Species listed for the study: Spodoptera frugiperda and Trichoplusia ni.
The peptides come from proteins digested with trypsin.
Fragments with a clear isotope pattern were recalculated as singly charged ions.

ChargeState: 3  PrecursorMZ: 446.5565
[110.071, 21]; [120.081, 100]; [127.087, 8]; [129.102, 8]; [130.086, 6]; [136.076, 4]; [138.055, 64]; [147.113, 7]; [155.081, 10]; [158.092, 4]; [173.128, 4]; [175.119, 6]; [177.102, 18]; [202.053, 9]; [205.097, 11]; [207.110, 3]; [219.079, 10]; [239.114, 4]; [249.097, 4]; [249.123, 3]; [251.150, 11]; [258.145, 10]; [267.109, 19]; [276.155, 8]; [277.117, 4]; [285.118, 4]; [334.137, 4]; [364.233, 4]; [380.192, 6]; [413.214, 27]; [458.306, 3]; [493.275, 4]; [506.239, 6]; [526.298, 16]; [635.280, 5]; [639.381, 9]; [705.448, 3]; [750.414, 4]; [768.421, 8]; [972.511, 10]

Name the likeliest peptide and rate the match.
- AM[+15.9949]FGFELLHEK, 99%

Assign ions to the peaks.
| m/z | ion |
|---|---|
| 147.113 | y1 |
| 276.155 | y2 |
| 413.214 | y3 |
| 207.110 | y3^2 |
| 526.298 | y4 |
| 639.381 | y5 |
| 768.421 | y6 |
| 972.511 | y8 |
| 219.079 | b2 |
| 129.102 | y1-H2O |
| 130.086 | y1-NH3 |
| 258.145 | y2-H2O |
| 750.414 | y6-H2O |
| 155.081 | b2-CH4SO |
| 506.239 | b5-CH4SO |
| 635.280 | b6-CH4SO |
| 177.102 | internal FG-CO |
| 205.097 | internal FG |
| 239.114 | internal HE-CO |
| 249.097 | internal HE-H2O |
| 249.123 | internal FE-CO |
| 251.150 | internal LH |
| 267.109 | internal HE |
| 277.117 | internal FE |
| 334.137 | internal GFE |
| 364.233 | internal LLH |
| 380.192 | internal LHE |
| 493.275 | internal ELLH |
| 110.071 | immonium H |
| 120.081 | immonium F |

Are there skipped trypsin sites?
No site was missed.